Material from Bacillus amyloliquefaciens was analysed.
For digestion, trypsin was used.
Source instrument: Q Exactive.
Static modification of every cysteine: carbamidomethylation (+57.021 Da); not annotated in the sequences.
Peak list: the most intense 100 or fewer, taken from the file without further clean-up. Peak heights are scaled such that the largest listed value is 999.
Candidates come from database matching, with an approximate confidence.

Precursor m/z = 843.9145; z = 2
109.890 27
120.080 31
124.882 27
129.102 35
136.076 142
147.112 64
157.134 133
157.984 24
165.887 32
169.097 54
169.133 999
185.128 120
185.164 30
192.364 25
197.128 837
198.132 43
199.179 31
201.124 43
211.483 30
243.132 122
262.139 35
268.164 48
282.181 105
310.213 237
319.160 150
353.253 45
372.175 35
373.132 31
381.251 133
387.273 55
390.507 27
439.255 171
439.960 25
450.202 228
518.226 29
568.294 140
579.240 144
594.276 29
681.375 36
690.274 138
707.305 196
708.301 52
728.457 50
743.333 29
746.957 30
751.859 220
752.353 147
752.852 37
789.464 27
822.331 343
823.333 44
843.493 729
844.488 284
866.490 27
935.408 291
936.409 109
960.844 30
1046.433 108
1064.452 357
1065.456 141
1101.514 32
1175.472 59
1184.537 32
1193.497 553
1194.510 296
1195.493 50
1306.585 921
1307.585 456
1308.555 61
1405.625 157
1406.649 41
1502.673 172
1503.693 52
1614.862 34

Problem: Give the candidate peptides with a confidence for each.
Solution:
- IAPVLEELDQEMGDK	very high

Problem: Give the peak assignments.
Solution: 147.112 = y1 +K, 262.139 = y2 +D, 319.160 = y3 +G, 450.202 = y4 +M, 579.240 = y5 +E, 707.305 = y6 +Q, 822.331 = y7 +D, 935.408 = y8 +L, 1064.452 = y9 +E, 1193.497 = y10 +E, 1306.585 = y11 +L, 1405.625 = y12 +V, 1502.673 = y13 +P, 751.859 = y13^2, 185.128 = b2 +IA, 282.181 = b3 +P, 381.251 = b4 +V, 129.102 = y1-H2O, 690.274 = y6-NH3, 1046.433 = y9-H2O, 1175.472 = y10-H2O, 743.333 = y13-NH3^2, 157.134 = a2, 353.253 = a4, 169.097 = internal AP, 169.133 = internal PV-CO, 197.128 = internal PV, 243.132 = internal LE, 268.164 = internal APV, 310.213 = internal PVL, 372.175 = internal LEE, 373.132 = internal DQE, 439.255 = internal PVLE, 568.294 = internal PVLEE, 681.375 = internal PVLEEL, 198.132 = internal PV 13C, 823.333 = y7 13C, 936.409 = y8 13C, 1065.456 = y9 13C, 1194.510 = y10 13C, 1307.585 = y11 13C

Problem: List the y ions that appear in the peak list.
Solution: y1, y2, y3, y4, y5, y6, y7, y8, y9, y10, y11, y12 and y13.